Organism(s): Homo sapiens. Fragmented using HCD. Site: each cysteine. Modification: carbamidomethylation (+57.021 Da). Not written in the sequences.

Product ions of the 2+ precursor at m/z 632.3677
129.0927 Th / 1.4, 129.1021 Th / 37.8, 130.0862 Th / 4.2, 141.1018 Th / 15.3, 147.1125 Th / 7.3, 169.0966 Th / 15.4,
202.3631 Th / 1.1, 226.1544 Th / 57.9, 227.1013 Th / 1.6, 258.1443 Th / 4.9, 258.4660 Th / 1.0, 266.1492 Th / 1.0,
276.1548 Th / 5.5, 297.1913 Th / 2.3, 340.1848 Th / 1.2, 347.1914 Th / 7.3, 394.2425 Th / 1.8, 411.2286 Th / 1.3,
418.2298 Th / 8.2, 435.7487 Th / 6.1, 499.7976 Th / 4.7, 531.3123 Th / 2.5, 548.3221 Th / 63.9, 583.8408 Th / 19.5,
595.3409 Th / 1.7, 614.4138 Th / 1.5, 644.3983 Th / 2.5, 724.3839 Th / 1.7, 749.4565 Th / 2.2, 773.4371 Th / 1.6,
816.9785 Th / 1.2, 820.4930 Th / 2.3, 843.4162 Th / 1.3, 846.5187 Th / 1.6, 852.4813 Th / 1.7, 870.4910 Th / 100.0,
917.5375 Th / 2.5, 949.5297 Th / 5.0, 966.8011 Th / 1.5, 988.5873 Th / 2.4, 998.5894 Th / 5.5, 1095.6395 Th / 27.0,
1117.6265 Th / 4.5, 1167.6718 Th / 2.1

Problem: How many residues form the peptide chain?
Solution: A total of 12 residues.

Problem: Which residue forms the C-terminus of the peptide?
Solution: Lysine, symbol K.

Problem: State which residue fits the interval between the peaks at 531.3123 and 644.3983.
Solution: The step is 113.0860; leucine or isoleucine (L/I) has residue mass 113.0841 and matches it.

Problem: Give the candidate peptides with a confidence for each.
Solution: PAPKPELIAAEK
Certainty: 99%

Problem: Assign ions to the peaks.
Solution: 870.4910 is y8, 548.3221 is y10^2, 226.1544 is int PK, 129.1021 is y1-18, 1095.6395 is y10, 583.8408 is y11^2, 169.0966 is b2, 141.1018 is a2, 418.2298 is y4, 347.1914 is y3, 147.1125 is y1, 435.7487 is y8^2, 998.5894 is y9, 276.1548 is y2, 258.1443 is y2-18, 499.7976 is y9^2, 1117.6265 is b11, 130.0862 is y1-17, 917.5375 is b9, 644.3983 is y6, 531.3123 is y5, 988.5873 is b10, 297.1913 is int APK, 394.2425 is b4, 852.4813 is y8-18, 595.3409 is int PELIAA, 227.1013 is int PE, 773.4371 is y7, 340.1848 is int PEL, 266.1492 is b3

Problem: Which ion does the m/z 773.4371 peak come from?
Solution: It is y7 at m/z 773.4371: the last 7 residues (ELIAAEK), charge 1+.

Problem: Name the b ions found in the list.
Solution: b2, b3, b4, b9, b10 and b11.

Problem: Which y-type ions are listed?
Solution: y1, y2, y3, y4, y5, y6, y7, y8, y9, y10 and y11.

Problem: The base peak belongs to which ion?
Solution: m/z 870.4910 is identified as y8, representing the last 8 residues (PELIAAEK), charge 1+.